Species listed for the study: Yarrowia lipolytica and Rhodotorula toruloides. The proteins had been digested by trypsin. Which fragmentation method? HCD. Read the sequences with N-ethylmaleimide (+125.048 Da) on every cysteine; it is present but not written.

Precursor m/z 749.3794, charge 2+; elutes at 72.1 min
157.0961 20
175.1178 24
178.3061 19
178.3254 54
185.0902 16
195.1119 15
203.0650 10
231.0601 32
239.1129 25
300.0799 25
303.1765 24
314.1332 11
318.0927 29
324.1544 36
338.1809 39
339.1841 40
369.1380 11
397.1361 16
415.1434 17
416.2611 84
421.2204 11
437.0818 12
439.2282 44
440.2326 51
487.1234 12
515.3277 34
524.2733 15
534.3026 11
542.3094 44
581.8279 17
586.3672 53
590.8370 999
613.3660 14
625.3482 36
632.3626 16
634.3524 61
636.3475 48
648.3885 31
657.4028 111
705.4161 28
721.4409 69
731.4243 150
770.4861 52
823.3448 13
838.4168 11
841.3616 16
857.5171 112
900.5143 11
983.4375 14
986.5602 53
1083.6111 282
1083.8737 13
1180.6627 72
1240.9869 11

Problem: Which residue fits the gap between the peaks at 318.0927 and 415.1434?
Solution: The separation is 97.0507, consistent with proline (P) at residue mass 97.0528.

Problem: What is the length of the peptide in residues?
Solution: The peptide has 14 residues.

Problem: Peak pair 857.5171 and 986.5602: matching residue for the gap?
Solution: Between the peaks lies a gap of 129.0431, matching glutamate (E), for which the residue mass is 129.0426.

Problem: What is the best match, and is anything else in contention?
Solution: DDSPPESLAAVLQR (confident, 99%)

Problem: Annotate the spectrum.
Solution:
m/z 157.0961: SP-CO internal
m/z 175.1178: y1
m/z 185.0902: SP internal
m/z 195.1119: PP internal
m/z 203.0650: a2
m/z 231.0601: b2
m/z 300.0799: b3-H2O
m/z 303.1765: y2
m/z 314.1332: PES internal
m/z 318.0927: b3
m/z 324.1544: PPE internal
m/z 397.1361: b4-H2O
m/z 415.1434: b4
m/z 416.2611: y3
m/z 515.3277: y4
m/z 524.2733: PPESL internal
m/z 542.3094: y10(2+)
m/z 581.8279: y11-H2O(2+)
m/z 586.3672: y5
m/z 590.8370: y11(2+)
m/z 625.3482: y12-H2O(2+)
m/z 634.3524: y12(2+)
m/z 657.4028: y6
m/z 770.4861: y7
m/z 823.3448: b8-H2O
m/z 841.3616: b8
m/z 857.5171: y8
m/z 983.4375: b10
m/z 986.5602: y9
m/z 1083.6111: y10
m/z 1180.6627: y11

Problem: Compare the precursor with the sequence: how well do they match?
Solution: Theoretical m/z 749.3808; mass error -1.9 ppm.